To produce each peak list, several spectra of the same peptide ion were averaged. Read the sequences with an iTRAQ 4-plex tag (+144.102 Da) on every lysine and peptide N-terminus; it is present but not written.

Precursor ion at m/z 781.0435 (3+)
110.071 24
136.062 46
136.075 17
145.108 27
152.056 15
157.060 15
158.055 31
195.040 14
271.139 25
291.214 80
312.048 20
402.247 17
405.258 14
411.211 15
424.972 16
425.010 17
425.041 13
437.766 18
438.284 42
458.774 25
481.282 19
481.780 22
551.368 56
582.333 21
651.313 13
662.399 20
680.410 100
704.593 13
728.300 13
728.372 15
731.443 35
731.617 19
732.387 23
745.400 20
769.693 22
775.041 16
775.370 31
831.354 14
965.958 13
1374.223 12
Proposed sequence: EHTNNNNNNDNHVELFK
How sure: 0.90
Other contenders: none found
Modified residues: only the fixed ones | Theoretical neutral mass: 2340.1087 Da | Share of listed intensity explained: 47% | Stretches of unproven order: E1-H2, T3-N11, H12-V13
Ion assignments: H immonium 110.071, whole tag 145.108, y1 291.214, b2 411.211, y2 438.284, y6(2+) 458.774, y3 551.368, y4-H2O 662.399, y4 680.410, prec-H2O(3+) 775.041, prec-NH3(3+) 775.370, b13(2+) 831.354, y15(2+) 965.958

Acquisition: The origin of the sample is Plasmodium falciparum. Tandem mass spectra were obtained by HCD.